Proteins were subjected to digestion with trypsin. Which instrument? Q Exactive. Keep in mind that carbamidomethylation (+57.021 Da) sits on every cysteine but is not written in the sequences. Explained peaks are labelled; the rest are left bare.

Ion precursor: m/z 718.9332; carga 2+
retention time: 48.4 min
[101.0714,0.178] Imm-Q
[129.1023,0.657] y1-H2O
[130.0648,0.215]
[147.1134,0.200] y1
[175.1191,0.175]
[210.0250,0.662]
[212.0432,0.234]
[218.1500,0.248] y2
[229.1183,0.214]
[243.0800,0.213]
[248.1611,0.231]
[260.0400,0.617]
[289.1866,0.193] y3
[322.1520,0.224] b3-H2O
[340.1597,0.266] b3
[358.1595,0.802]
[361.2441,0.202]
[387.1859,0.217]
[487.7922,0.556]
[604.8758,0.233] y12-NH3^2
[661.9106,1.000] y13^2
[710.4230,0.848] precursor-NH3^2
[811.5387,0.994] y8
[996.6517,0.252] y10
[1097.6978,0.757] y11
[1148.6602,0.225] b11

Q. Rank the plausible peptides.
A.
#1 NPQTGKPIKIAAAK (very high, 99%)

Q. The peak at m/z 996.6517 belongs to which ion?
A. m/z 996.6517 corresponds to y10, i.e. the last 10 residues (GKPIKIAAAK), charge 1+.

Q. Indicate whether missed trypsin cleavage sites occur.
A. Missed cleavage count: 1; located after K9.

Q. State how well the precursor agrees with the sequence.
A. Error +0.5 ppm vs. calculated m/z 718.9328.